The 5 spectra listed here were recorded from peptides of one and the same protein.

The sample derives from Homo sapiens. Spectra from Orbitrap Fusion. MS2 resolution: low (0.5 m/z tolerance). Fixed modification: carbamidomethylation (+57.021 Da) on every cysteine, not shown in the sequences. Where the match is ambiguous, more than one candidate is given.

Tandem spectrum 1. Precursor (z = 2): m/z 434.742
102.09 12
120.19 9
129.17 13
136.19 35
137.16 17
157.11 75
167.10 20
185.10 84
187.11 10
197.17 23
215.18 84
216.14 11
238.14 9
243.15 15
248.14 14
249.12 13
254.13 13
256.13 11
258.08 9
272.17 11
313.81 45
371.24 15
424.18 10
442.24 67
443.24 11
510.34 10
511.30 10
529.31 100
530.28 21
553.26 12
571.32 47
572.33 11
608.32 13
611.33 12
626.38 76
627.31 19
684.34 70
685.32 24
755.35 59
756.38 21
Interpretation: LALEQER(+10.01), probability 99%
Ion assignments:
157.11: a2
167.10: b2-18 or y1-18
185.10: y1 or b2
424.18: y3-18
442.24: y3
443.24: y3 M+1
553.26: y4-18
571.32: y4
572.33: y4 M+1
684.34: y5
685.32: y5 M+1
755.35: y6
756.38: y6 M+1

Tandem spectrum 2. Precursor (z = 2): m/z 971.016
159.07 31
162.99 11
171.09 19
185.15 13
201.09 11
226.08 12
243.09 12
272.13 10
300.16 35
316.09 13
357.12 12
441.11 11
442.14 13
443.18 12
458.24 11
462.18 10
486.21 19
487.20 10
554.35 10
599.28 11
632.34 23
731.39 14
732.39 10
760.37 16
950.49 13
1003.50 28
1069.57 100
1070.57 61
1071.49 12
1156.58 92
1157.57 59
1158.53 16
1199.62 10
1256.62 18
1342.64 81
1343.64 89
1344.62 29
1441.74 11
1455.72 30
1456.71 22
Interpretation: GLEWLWSPQIVGLYNR(+10.01), probability 99%
Ion assignments:
159.07: Imm-W
171.09: b2
185.15: y1
272.13: a3
300.16: b3
458.24: a4
462.18: y3
486.21: b4
599.28: b5
632.34: y5
731.39: y6
1069.57: y9
1070.57: y9 M+1
1156.58: y10
1157.57: y10 M+1
1342.64: y11
1455.72: y12
1456.71: y12 M+1

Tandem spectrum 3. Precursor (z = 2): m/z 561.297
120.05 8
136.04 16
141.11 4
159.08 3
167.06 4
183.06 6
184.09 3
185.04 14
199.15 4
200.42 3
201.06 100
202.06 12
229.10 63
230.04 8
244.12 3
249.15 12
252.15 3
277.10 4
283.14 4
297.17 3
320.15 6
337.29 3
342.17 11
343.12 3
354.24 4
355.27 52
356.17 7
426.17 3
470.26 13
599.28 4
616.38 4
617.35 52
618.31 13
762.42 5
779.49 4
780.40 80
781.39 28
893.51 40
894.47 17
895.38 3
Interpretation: DLLYFDGLR(+10.01), probability 99%
Ion assignments:
120.05: Imm-F
136.04: Imm-Y
167.06: y1-18
185.04: y1
201.06: a2
229.10: b2
337.29: y3-18
342.17: b3
355.27: y3
356.17: y3 M+1
470.26: y4
599.28: y5-18
617.35: y5
618.31: y5 M+1
762.42: y6-18
780.40: y6
781.39: y6 M+1
893.51: y7
894.47: y7 M+1

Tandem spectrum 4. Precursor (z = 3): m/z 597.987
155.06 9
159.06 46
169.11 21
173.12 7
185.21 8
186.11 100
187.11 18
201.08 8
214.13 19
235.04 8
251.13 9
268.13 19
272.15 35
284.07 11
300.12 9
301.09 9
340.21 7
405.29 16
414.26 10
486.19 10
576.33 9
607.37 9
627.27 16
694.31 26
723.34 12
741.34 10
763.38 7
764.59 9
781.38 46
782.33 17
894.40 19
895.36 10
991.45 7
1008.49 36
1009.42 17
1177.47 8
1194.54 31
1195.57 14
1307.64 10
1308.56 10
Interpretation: NVTGILWNLSSSDHLK(+8.01), probability 99%
Ion assignments:
155.06: y1
159.06: Imm-W
186.11: a2
214.13: b2
251.13: y2-17
268.13: y2
405.29: y3
607.37: y5
694.31: y6
781.38: y7
782.33: y7 M+1
894.40: y8
895.36: y8 M+1
991.45: y9-17
1008.49: y9
1009.42: y9 M+1
1194.54: y10
1195.57: y10 M+1
1307.64: y11
1308.56: y11 M+1

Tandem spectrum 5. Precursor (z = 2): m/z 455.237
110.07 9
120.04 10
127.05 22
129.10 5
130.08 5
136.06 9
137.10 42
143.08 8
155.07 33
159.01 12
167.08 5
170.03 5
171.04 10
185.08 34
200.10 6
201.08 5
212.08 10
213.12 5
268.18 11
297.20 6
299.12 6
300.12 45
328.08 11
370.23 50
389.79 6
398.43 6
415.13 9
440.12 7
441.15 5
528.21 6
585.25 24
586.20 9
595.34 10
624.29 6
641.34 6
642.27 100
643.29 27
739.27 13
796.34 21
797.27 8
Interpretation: LGPGGLDDR(+10.01), probability 99%
Ion assignments:
143.08: a2
167.08: y1-18
171.04: b2
185.08: y1
268.18: b3
297.20: a4
300.12: y2
370.23: y7^2
389.79: y8-18^2
415.13: y3
528.21: y4
585.25: y5
586.20: y5 M+1
624.29: y6-18
642.27: y6
643.29: y6 M+1
739.27: y7
796.34: y8
797.27: y8 M+1

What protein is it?
Plakophilin-3 (PKP3, Q9Y446).

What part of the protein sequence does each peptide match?
LGPGGLDDR (186-194), NVTGILWNLSSSDHLK (422-437), GLEWLWSPQIVGLYNR (598-613), LALEQER (649-655), DLLYFDGLR (738-746).

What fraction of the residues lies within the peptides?
57 of its 797 residues (7%).